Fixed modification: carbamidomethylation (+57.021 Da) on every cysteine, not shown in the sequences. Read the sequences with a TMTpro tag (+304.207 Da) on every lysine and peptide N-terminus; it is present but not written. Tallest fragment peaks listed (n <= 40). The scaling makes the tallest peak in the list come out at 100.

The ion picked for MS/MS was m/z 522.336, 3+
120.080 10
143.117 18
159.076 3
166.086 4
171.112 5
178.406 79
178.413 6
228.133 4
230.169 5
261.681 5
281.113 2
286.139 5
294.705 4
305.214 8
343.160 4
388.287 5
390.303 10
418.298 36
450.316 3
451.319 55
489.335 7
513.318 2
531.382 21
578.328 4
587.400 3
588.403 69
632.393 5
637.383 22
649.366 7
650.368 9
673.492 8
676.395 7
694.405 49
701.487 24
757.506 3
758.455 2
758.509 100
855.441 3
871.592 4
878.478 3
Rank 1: LIGLGLGDAK 99%
Modified residues: only the fixed ones
Chemical formula: C59[13C]14H127N13[15N]4O19
Matched intensity: 73%
Backbone bonds with an ion: 9 of 9
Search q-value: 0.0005
Protein match: Diphthine methyl ester synthase (DPH5, Q9H2P9)
Protein positions: 4-13
Species: Homo sapiens
Neutral mass: 1563.986 Da
Assigned peaks:
- 451.319: y1
- 261.681: y2 2+
- 637.383: y3
- 694.405: y4
- 418.298: b1
- 531.382: b2
- 588.403: b3
- 701.487: b4
- 758.509: b5
- 871.592: b6
- 676.395: y4-H2O
- 390.303: a1
- 673.492: a4
- 143.117: internal IG-CO
- 171.112: internal IG
- 228.133: internal GLG
- 286.139: internal LGD
- 343.160: internal GLGD
- 305.214: whole tag

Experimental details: The sample derives from Homo sapiens. Digest: trypsin. The instrument in this experiment was Orbitrap Fusion Lumos; ions were fragmented by HCD.